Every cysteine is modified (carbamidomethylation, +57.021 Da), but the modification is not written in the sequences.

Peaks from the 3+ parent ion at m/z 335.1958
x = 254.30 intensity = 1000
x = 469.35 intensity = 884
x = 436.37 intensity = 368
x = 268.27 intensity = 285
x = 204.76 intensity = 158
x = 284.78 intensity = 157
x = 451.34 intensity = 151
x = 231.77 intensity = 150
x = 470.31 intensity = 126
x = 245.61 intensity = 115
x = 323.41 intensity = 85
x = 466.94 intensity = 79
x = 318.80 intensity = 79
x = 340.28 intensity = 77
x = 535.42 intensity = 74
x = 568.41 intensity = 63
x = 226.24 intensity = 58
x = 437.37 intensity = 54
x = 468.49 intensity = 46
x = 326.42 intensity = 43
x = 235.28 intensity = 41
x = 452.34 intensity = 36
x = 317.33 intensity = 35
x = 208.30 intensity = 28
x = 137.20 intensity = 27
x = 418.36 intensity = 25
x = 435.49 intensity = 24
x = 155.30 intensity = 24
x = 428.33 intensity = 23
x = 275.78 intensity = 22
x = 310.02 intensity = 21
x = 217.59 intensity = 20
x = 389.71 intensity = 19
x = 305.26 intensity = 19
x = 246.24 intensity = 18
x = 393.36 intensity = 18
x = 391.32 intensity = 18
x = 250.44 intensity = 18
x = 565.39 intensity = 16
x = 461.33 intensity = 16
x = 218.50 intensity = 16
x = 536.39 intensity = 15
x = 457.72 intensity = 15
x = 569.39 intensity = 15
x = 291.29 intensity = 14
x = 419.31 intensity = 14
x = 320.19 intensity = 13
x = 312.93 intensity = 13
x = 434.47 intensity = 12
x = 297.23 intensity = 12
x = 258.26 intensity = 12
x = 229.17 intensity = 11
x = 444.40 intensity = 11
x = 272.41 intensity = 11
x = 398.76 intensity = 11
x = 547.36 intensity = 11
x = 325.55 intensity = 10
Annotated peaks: y1 +K[Label:13C(6)15N(2)] at 155.30, y2 +A at 226.24, y3 +N at 340.28, y4 +E at 469.35, y4++ at 235.28, y5 +V at 568.41, y5++ at 284.78, y8++ +K[Label:13C(6)15N(2)]EV at 466.94, b4 at 436.37, b5 +V at 535.42, b5++ at 268.27, y1-H2O at 137.20, y4-H2O at 451.34, b4-H2O at 418.36, b4 isotope at 437.37, y4 isotope at 470.31, b5 isotope at 536.39, y5 isotope at 569.39
Peptide: AK[Label:13C(6)15N(2)]EVVENAK[Label:13C(6)15N(2)] (99%)
Modifications: a heavy SILAC label on K2 and a heavy SILAC label on K9
Calculated mass: 1002.5681 Da
Share of listed intensity explained: 53%
Backbone bonds with an ion: 6 of 8
Species: Staphylococcus aureus
Neutral mass: 1002.566 Da

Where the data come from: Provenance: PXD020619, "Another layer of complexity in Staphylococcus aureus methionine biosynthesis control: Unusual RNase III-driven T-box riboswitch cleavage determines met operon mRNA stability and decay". The sample was taken from Staphylococcus aureus subsp. aureus str. Newman. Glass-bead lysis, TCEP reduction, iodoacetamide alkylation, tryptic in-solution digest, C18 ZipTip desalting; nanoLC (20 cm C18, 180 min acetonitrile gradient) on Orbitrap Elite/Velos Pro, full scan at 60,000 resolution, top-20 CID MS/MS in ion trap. Proteolytic enzyme: trypsin. Frag. method: CID. Fragment m/z values are accurate only to about 0.5.